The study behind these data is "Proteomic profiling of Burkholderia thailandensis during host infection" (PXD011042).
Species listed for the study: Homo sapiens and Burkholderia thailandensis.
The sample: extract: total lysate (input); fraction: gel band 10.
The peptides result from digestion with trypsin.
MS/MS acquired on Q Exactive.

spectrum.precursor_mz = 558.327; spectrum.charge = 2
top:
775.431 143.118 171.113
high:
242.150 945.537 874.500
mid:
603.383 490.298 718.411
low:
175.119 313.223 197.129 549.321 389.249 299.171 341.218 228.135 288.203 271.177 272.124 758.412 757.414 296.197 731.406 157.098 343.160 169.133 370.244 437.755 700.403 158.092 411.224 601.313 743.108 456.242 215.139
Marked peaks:
- 175.119: y1 +R
- 288.203: y2 +L
- 389.249: y3 +T
- 490.298: y4 +T
- 603.383: y5 +L
- 718.411: y6 +D
- 775.431: y7 +G
- 874.500: y8 +V
- 437.755: y8++
- 945.537: y9 +A
- 171.113: b2 +GI
- 242.150: b3 +A
- 341.218: b4 +V
- 158.092: y1-NH3
- 271.177: y2-NH3
- 700.403: y6-H2O
- 757.414: y7-H2O
- 758.412: y7-NH3
- 143.118: a2
- 313.223: a4
- 549.321: parent-H2O++
- 157.098: VG internal
- 197.129: LT-H2O internal
- 215.139: LT internal
- 228.135: AVG internal
- 272.124: VGD internal
- 343.160: AVGD internal
Match: GIAVGDLTTLR (99%)
Modifications: none
Formula: C48H86N14O16
Explained intensity: 97%
Cleavages seen: 9 of 10
Organism: Burkholderia thailandensis
Observed mass: 1114.639 Da
Residues whose order the peaks leave open: G1-I2